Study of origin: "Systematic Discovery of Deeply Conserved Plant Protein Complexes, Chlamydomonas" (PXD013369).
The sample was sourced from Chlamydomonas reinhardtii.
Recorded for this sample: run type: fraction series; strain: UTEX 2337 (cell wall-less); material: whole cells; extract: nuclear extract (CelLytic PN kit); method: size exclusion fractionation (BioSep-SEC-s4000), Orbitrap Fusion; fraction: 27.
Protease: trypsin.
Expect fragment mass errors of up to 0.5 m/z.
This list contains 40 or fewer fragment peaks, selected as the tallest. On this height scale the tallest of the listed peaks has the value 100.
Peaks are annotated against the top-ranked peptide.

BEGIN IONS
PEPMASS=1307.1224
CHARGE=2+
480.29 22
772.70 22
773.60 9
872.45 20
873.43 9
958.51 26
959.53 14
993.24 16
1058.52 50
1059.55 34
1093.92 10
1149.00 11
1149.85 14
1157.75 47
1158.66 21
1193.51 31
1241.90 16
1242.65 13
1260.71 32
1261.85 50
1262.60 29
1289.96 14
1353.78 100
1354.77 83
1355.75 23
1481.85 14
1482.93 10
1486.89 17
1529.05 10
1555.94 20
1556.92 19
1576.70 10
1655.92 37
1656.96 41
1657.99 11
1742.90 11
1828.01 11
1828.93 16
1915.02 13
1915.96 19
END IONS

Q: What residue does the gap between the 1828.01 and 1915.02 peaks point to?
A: They sit 87.01 apart, and that matches serine (S) (residue mass 87.03).

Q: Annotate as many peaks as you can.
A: 480.29 y_4; 872.45 y_7 +YND; 1058.52 y_8 +W; 1353.78 y_11 +PVV; 1481.85 y_12 +K; 1655.92 y_14 +SS; 1828.01 y_16 +GD; 1915.02 y_17 +S; 1093.92 y_20²⁺ +GTL; 1193.51 y_22²⁺ +AQ; 1241.90 y_23²⁺ +P; 958.51 b_10; 1260.71 b_13 +SSK; 1555.94 b_16 +PVV; 1242.65 b_13-H2O; 1157.75 y_9 or y_21²⁺; 873.43 y_7 M+1; 959.53 b_10 M+1; 1059.55 y_8 M+1; 1354.77 y_11 M+1; 1482.93 y_12 M+1; 1556.92 b_16 M+1; 1656.96 y_14 M+1; 1915.96 y_17 M+1

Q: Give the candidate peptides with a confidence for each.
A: MPAQGTLSGDSSKPVVWYNDASFR
ID confidence: very strong, 99%

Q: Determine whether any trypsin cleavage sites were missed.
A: Zero.

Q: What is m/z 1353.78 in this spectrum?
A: m/z 1353.78 is labelled y_11, which refers to the last 11 residues (PVVWYNDASFR), charge 1+.

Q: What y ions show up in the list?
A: y4, y7, y8, y11, y12, y14, y16, y17, y20, y22 and y23.